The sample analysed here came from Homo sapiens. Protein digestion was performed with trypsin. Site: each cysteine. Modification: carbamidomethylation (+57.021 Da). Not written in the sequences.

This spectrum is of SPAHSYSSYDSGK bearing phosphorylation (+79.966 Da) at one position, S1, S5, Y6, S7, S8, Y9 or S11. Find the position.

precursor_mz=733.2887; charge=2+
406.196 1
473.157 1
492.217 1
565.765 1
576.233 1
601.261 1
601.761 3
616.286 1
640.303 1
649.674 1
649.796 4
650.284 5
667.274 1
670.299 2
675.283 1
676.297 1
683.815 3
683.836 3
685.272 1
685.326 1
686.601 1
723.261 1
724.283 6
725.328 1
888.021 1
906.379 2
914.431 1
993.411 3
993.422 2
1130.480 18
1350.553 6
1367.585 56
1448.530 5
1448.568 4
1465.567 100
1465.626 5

S(+79.97)PAHSYSSYDSGK, with S1 as the site. Supporting ion data: y12²⁺ at 649.796, y9 at 993.411 and y10 at 1130.480. Fit: S1, not S5. The fragment evidence, y12²⁺ at 649.796, y9 at 993.411 and y10 at 1130.480, agrees with S1 but not with Y6. The site that agrees with y12²⁺ at 649.796, y9 at 993.411 and y10 at 1130.480 is S1 and not S7.

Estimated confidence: confident, 99%
Peak assignments:
406.196 y4
906.379 y8
993.411 y9
1130.480 y10
601.261 y11²⁺
649.796 y12²⁺
473.157 b4
723.261 b6
724.283 precursor-H2O²⁺
1465.567 precursor